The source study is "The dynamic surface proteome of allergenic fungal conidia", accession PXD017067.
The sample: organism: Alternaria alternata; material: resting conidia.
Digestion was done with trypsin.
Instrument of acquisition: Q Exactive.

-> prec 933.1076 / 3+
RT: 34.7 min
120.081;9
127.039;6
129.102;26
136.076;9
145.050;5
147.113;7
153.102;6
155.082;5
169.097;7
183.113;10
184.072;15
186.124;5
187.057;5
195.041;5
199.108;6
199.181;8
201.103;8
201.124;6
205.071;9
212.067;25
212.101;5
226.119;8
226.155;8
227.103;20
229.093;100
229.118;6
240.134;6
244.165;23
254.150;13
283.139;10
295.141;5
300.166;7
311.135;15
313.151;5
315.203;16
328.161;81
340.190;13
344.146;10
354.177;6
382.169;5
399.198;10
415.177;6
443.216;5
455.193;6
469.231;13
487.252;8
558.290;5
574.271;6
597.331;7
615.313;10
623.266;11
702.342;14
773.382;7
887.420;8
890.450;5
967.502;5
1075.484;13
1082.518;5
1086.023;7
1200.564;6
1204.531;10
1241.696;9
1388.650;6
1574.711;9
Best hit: NNVAPMPEIEKGEAIEGMNASGAGDAPK, secure, 99%
Cleavages seen: 17 of 27
From protein: Uncharacterized protein (AA0117_g858, A0A177DV42)
Position in protein: 35-62
Precursor neutral mass: 2796.301 Da
Peak annotations:
120.081;9 unknown
127.039;6 unknown
129.102;26 y1-18
136.076;9 unknown
145.050;5 unknown
147.113;7 y1
153.102;6 unknown
155.082;5 unknown
169.097;7 internal AP
183.113;10 unknown
184.072;15 unknown
186.124;5 internal KG
187.057;5 unknown
195.041;5 unknown
199.108;6 internal PE-28
199.181;8 unknown
201.103;8 unknown
201.124;6 unknown
205.071;9 unknown
212.067;25 b2-17
212.101;5 unknown
226.119;8 unknown
226.155;8 y2-18
227.103;20 internal PE
229.093;100 b2
229.118;6 unknown
240.134;6 unknown
244.165;23 y2
254.150;13 unknown
283.139;10 unknown
295.141;5 unknown
300.166;7 a3
311.135;15 b3-17
313.151;5 unknown
315.203;16 y3
328.161;81 b3
340.190;13 internal PEI
344.146;10 unknown
354.177;6 unknown
382.169;5 b4-17
399.198;10 b4
415.177;6 unknown
443.216;5 internal EAIE
455.193;6 internal PMPE
469.231;13 internal PEIE
487.252;8 y5
558.290;5 y6
574.271;6 unknown
597.331;7 unknown
615.313;10 y7
623.266;11 unknown
702.342;14 y8
773.382;7 y9
887.420;8 y10
890.450;5 unknown
967.502;5 unknown
1075.484;13 y12
1082.518;5 unknown
1086.023;7 y22^2+
1200.564;6 unknown
1204.531;10 y13
1241.696;9 unknown
1388.650;6 y15
1574.711;9 y17